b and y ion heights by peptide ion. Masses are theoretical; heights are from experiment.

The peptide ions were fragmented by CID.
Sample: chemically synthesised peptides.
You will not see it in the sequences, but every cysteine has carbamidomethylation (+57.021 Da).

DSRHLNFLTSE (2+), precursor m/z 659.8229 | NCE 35
203.07 1 b2
235.09 18 y2
305.16 1 b5²⁺
336.14 25 y3
359.17 5 b3
362.18 8 b6²⁺
435.71 28 b7²⁺
449.22 17 y4
492.26 37 b8²⁺
496.23 16 b4
542.78 100 b9²⁺
586.30 38 b10²⁺
596.29 25 y5
602.31 50 y10²⁺
609.31 38 b5
710.34 15 y6
723.35 36 b6
823.42 5 y7
870.42 44 b7
960.48 7 y8
983.51 76 b8
1084.55 17 b9
1171.59 2 b10

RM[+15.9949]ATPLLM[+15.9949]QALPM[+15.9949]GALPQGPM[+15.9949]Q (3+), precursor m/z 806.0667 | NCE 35
287.14 2 b5²⁺
294.11 1 y2
304.14 1 b2
375.18 3 b3
391.16 9 y3
400.23 4 b7²⁺
448.19 11 y4
473.75 5 b8²⁺
476.23 6 b4
573.28 35 b5
573.29 35 b10²⁺
576.24 4 y5
629.84 65 b11²⁺
673.30 62 y6
678.36 5 b12²⁺
686.37 11 b6
780.39 14 b14²⁺
786.38 16 y7
799.45 5 b7
815.91 6 b15²⁺
857.42 14 y8
872.45 100 b16²⁺
914.44 10 y9
920.98 11 b17²⁺
946.48 7 b8
985.01 46 b18²⁺
1013.52 21 b19²⁺
1061.48 8 y10
1062.04 8 b20²⁺
1074.54 2 b9
1135.56 88 b21²⁺
1145.58 3 b10
1158.53 52 y11
1258.66 10 b11
1271.61 9 y12
1342.65 2 y13
1355.72 1 b12
1470.71 2 y14
1502.75 1 b13
1730.83 1 y16
1743.90 1 b16

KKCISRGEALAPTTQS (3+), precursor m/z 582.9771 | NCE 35
209.12 1 b3²⁺
234.11 7 y2
257.20 2 b2
309.18 1 b5²⁺
335.16 4 y3
387.23 1 b6²⁺
417.23 1 b3
436.20 2 y4
480.26 2 b8²⁺
530.31 4 b4
533.26 29 y5
565.79 37 y11²⁺
572.32 63 b10²⁺
604.29 4 y6
607.84 73 b11²⁺
656.36 7 b12²⁺
706.89 73 b13²⁺
717.38 1 y7
745.87 1 y14²⁺
757.41 100 b14²⁺
788.41 1 y8
809.91 12 y15²⁺
821.44 37 b15²⁺
830.47 2 b7
917.46 1 y9
959.51 1 b8
974.48 1 y10
1030.55 1 b9
1143.63 1 b10
1214.67 1 b11
1217.61 1 y12
1311.72 1 b12

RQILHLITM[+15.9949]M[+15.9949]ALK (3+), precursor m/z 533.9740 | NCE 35
166.12 1 y3²⁺
239.64 1 y4²⁺
256.17 2 b4²⁺
260.20 5 y2
285.17 1 b2
313.16 1 y5²⁺
324.70 100 b5²⁺
331.23 4 y3
363.68 3 y6²⁺
381.24 62 b6²⁺
398.25 6 b3
420.22 6 y7²⁺
437.78 31 b7²⁺
476.76 12 y8²⁺
478.27 4 y4
488.31 13 b8²⁺
511.34 57 b4
545.29 5 y9²⁺
561.83 10 b9²⁺
601.84 4 y10²⁺
625.30 10 y5
635.34 13 b10²⁺
648.39 56 b5
658.38 4 y11²⁺
670.86 33 b11²⁺
722.41 2 y12²⁺
726.35 54 y6
727.40 43 b12²⁺
761.48 9 b6
839.44 43 y7
874.56 3 b7
952.52 17 y8
975.61 1 b8
1089.58 1 y9
1202.66 1 y10